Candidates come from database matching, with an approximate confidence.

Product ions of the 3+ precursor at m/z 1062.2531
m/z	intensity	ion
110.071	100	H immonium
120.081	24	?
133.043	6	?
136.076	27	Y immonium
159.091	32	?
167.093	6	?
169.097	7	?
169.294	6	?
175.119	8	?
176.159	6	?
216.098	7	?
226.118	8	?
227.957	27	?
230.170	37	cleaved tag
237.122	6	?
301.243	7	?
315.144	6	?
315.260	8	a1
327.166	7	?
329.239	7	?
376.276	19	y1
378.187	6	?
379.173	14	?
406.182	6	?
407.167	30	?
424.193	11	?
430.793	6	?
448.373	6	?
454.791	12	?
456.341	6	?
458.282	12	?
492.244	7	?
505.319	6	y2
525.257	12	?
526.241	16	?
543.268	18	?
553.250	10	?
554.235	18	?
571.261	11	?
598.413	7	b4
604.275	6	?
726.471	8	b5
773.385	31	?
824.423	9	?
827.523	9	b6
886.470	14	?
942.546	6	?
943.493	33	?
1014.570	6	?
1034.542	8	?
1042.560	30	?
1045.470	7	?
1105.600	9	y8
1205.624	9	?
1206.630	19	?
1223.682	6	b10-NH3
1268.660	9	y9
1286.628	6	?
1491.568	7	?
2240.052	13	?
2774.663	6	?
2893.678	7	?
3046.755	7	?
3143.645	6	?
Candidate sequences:
  [TMT6plex]-IAALQTVADQLIAQNHYASN[Deamidated]LVDEK[TMT6plex] 80%
  other 20%
Neutral mass: 3183.737 Da

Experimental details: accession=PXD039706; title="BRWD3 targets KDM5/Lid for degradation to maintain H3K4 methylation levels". The sample was prepared from Drosophila melanogaster. The sample: material: embryos; time: 18-24 h after egg laying; extract: anti-HA immunoprecipitation; mixed conditions: BRWD3-HA IP and Oregon-R control IP, 3 replicates each. The protease used was trypsin. Fragmentation was carried out by HCD, with Orbitrap Fusion as the instrument.